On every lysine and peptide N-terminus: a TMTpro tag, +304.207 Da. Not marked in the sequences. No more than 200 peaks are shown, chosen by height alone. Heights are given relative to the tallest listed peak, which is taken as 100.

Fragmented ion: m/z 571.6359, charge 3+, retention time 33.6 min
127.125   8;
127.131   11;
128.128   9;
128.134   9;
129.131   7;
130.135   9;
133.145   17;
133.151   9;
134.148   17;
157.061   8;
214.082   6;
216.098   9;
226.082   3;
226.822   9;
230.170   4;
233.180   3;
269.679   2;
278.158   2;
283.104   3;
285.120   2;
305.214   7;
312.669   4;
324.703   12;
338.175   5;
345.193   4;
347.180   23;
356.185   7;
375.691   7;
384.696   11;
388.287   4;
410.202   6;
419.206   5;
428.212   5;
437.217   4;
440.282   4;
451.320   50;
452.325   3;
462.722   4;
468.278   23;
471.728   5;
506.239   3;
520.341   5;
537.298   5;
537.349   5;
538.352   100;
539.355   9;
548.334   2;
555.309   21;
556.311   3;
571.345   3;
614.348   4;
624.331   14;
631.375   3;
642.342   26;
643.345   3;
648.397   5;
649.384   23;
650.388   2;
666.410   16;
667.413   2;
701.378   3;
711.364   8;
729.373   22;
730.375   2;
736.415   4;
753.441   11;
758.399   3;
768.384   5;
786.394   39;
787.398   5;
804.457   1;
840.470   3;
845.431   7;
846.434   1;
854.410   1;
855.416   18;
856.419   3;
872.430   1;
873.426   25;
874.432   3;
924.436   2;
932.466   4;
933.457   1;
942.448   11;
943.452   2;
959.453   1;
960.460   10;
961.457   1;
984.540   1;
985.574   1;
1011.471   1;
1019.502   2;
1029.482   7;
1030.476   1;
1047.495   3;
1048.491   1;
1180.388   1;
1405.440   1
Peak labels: 538.352: y2, 451.320: y1, 786.394: b5, 642.342: b3, 873.426: b6, 649.384: y3-NH3, 468.278: b1, 729.373: b4, 555.309: b2, 855.416: b6-H2O, 134.148: tag reporter, 133.145: tag reporter, 666.410: y3, 624.331: b3-H2O, 324.703: y3-H2O++, 127.131: tag reporter, 942.448: b7-H2O, 753.441: y4, 960.460: b7, 133.151: tag reporter, 539.355: y2 13C, 128.128: tag reporter, 130.135: tag reporter, 128.134: tag reporter, 216.098: internal-SQ, 127.125: tag reporter, 711.364: b4-H2O, 845.431: a6, 1029.482: b8-H2O, 129.131: tag reporter, 305.214: whole tag, 787.398: b5 13C, 768.384: b5-H2O, 648.397: y3-H2O, 537.298: b2-H2O, 520.341: y2-H2O, 736.415: y4-NH3, 440.282: a1, 614.348: a3, 932.466: a7, 701.378: a4, 452.325: y1 13C, 643.345: b3 13C, 856.419: b6-H2O 13C, 1047.495: b8, 874.432: b6 13C, 840.470: y5, 758.399: a5, 556.311: b2 13C, 943.452: b7-H2O 13C, 730.375: b4 13C, 1019.502: a8, 269.679: y2++, 650.388: y3-NH3 13C, 667.413: y3 13C, 846.434: a6 13C, 1048.491: b8 13C, 961.457: b7 13C, 1030.476: b8-H2O 13C
Suggested sequence: YSSSGSSSQSK
Est. probability: 0.99
Mods: only the fixed ones; Formula: C59[13C]14H119N15[15N]4O27; Cleavages seen: 10 of 10; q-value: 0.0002; Protein: Probable cell wall hydrolase (cwlJ, Q6MP72); Protein positions: 205-215; Taxon: Bdellovibrio bacteriovorus; Neutral mass: 1711.886 Da

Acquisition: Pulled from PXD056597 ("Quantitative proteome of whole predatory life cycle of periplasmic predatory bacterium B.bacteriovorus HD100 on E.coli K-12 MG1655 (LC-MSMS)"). Derived from Bdellovibrio bacteriovorus HD100. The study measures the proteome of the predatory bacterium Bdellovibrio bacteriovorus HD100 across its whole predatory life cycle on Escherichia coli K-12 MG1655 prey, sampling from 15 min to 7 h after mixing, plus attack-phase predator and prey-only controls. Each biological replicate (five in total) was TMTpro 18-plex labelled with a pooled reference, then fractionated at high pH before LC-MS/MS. Conditions of this sample: strain: HD100 and K-12 MG1655; material: cell pellet; genotype: wild type; medium: Ca/HEPES buffer. Proteins were cut into peptides with trypsin. Data were collected on Orbitrap Fusion Lumos.